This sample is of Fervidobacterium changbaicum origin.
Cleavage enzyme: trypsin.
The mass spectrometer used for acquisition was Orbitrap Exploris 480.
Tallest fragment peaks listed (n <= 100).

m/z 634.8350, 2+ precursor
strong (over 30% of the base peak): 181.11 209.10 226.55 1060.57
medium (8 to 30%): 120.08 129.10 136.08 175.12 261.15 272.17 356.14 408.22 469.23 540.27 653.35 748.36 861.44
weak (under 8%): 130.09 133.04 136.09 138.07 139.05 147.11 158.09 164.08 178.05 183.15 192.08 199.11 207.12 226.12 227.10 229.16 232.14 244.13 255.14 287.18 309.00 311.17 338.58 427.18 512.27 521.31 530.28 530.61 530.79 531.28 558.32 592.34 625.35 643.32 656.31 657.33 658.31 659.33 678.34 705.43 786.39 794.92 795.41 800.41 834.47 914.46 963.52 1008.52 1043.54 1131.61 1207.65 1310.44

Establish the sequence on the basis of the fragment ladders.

The precursor sits at m/z 634.8350 with charge 2+, so the neutral mass is 1267.655 Da.

The y ladder begins at 19.018 (water plus a proton) and is read from the C-terminus:
y1 147.11: +128.09 = K
y2 261.15: +114.04 = N
y3 408.22: +147.07 = F
y4 521.31: +113.09 = L/I
y5 592.34: +71.03 = A
y6 705.43: +113.09 = L/I
y7 834.47: +129.04 = E
y8 963.52: +129.05 = E
y9 1060.57: +97.05 = P
y10 1131.61: +71.04 = A
MH+ - last y ion: 137.05 = H

We read the b series from the N-terminus, starting from a proton (1.007):
b2 209.10: +208.09 = a gap (could be A + H, in either order)
b ion 748.36: +539.26 = a stretch that the mass alone does not identify
b ion 861.44: +113.08 = L/I
b ion 1008.52: +147.08 = F
Spacing between the final b ion and MH+ minus water: 242.13 = a gap (could be E + L/I, or K + N, in either order)

The matching sequence is HAPEELALFNK, which has a calculated mass of 1267.656 Da. The steps do not tell L from I, so the letters chosen there are not shown by the ladders.

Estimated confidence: 0.99
Fragment ions:
- y1, 147.11
- y2, 261.15
- y3, 408.22
- y4, 521.31
- y5, 592.34
- y6, 705.43
- y7, 834.47
- y8, 963.52
- y9, 1060.57
- y9²⁺, 530.79
- y10, 1131.61
- b2, 209.10
- b7, 748.36
- b8, 861.44
- b9, 1008.52
- y1-H2O, 129.10
- y1-NH3, 130.09
- y2-NH3, 244.13
- y9-NH3, 1043.54
- a2, 181.11
- internal-PE-CO, 199.11
- internal-PE, 227.10
- internal-PEE, 356.14
- internal-APEE, 427.18
- internal-PEEL, 469.23
- internal-PEELA, 540.27
- internal-PEELAL, 653.35
- imm(F), 120.08